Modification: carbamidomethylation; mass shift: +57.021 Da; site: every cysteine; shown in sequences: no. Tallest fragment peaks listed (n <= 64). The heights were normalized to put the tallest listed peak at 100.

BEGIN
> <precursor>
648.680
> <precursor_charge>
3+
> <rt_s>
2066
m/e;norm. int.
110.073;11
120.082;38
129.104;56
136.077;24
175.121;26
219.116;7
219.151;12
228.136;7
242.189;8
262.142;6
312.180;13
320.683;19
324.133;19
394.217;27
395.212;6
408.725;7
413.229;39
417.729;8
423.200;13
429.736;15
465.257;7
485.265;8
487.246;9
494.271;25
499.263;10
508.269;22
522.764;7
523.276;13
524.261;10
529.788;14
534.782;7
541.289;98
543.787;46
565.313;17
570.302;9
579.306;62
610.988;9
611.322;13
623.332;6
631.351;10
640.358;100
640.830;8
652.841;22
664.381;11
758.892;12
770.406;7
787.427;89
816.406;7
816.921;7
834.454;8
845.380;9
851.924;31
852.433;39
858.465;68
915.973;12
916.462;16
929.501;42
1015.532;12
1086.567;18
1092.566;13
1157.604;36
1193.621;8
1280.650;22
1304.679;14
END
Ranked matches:
1. IKADHVSTYAAFVQTHR (confidence 99%)
PTMs: none
Chemical formula: C87H134N26O25
Calculated monoisotopic mass: 1943.0013 Da
Bond coverage: 16 of 16
Taxon: Homo sapiens
Neutral mass: 1943.018 Da
Peak assignments:
175.121,y1 +R
312.180,y2 +H
413.229,y3 +T
541.289,y4 +Q
640.358,y5 +V
320.683,y5²⁺
787.427,y6 +F
394.217,y6²⁺
858.465,y7 +A
429.736,y7²⁺
929.501,y8 +A
465.257,y8²⁺
1092.566,y9 +Y
1193.621,y10 +T
1280.650,y11 +S
640.830,y11²⁺
758.892,y13²⁺ +HV
816.406,y14²⁺ +D
851.924,y15²⁺ +A
915.973,y16²⁺ +K
610.988,y16³⁺
242.189,b2 +IK
565.313,b5 +ADH
664.381,b6 +V
1015.532,b9 +STY
508.269,b9²⁺
1086.567,b10 +A
543.787,b10²⁺
1157.604,b11 +A
579.306,b11²⁺
1304.679,b12 +F
652.841,b12²⁺
523.276,y4-H2O
524.261,y4-NH3
262.142,y4-H2O²⁺
623.332,y5-NH3
770.406,y6-NH3
834.454,b8-H2O
417.729,b8-H2O²⁺
499.263,b9-H2O²⁺
534.782,b10-H2O²⁺
570.302,b11-H2O²⁺
219.116,int. AF
228.136,int. VQ
324.133,int. ADH
423.200,int. ADHV
110.073,imm(H)
120.082,imm(F)
136.077,imm(Y)
611.322,y16³⁺ isotope
852.433,y15²⁺ isotope

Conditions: The sample was sourced from Homo sapiens. Method used for fragmentation: HCD.